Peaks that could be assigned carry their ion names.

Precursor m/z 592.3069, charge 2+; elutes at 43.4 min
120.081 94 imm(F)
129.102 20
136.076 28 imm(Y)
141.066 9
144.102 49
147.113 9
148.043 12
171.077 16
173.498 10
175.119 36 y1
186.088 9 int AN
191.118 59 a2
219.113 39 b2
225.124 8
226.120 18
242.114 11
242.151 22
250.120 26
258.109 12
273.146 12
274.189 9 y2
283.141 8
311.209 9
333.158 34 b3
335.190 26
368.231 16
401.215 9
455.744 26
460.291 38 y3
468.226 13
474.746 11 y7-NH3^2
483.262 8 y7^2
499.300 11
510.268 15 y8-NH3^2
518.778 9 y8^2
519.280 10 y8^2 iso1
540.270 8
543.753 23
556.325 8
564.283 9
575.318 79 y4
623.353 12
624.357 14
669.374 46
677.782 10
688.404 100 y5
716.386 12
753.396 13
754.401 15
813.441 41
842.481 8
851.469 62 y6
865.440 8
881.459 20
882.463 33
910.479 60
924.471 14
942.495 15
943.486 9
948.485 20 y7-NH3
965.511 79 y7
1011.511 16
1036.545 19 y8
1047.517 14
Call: FANYIDK(+58.01)VR, 75%

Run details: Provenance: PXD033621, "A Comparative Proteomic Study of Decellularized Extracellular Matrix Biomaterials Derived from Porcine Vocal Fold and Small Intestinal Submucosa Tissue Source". This one is from Sus scrofa. Vocal fold dECM made by NaCl lysis, nuclease and isopropanol washes, then cryomilling. Lysates run as a single stacking gel band, reduced with DTT, alkylated with iodoacetic acid, trypsin digested. Nano-LC C18 3 h gradient, Orbitrap Fusion, HCD top speed. Sample conditions: material: vocal fold; treatment: decellularized. Cleaved with trypsin. The spectra were recorded on Orbitrap Fusion.